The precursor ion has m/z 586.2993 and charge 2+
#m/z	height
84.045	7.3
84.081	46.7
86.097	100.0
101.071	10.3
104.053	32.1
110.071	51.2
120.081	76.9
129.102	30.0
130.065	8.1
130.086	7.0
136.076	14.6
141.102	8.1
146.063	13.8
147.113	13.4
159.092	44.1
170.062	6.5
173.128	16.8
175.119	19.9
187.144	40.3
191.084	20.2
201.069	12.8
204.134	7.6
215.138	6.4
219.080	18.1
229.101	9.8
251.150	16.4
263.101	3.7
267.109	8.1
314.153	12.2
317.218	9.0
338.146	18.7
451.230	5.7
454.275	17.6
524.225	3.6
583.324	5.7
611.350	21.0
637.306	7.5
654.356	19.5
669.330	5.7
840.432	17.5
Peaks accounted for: y1 +K = 147.113; y2 +G = 204.134; y3 +L = 317.218; y4 +H = 454.275; y5 +E = 583.324; y6 +A = 654.356; y7 +W = 840.432; b2 +MS = 219.080; y1-H2O = 129.102; y1-NH3 = 130.086; b2-H2O = 201.069; b3-H2O = 314.153; a2 = 191.084; internal HL = 251.150; internal EH = 267.109; internal AEH = 338.146; internal AEHL = 451.230; internal WAEH = 524.225; E-H2O immonium = 84.045; K-NH3 immonium = 84.081; L/I immonium = 86.097; M immonium = 104.053; H immonium = 110.071; W immonium = 159.092
Proposed peptide: MSLWAEHLGK (almost certain, 99%)
Chemical formula: C53H82N14O14S; Theoretical neutral mass: 1170.5856 Da; Error: -1.3 ppm; Explained intensity: 66%; Backbone bonds with an ion: 8 of 9; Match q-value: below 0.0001

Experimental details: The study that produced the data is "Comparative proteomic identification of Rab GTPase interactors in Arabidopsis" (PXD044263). The sample under study is from Arabidopsis thaliana. Sample details: strain: Col-0; material: roots; treatment: naphthyl acetic acid; dose: 5 µM; time: 3 days after treatment (17 days growth); medium: 0.3x Murashige and Skoog, 1% sucrose, liquid; extract: anti-GFP co-immunoprecipitation of crosslinked microsomes. The peptides come from proteins digested with trypsin. Acquisition instrument: Q Exactive.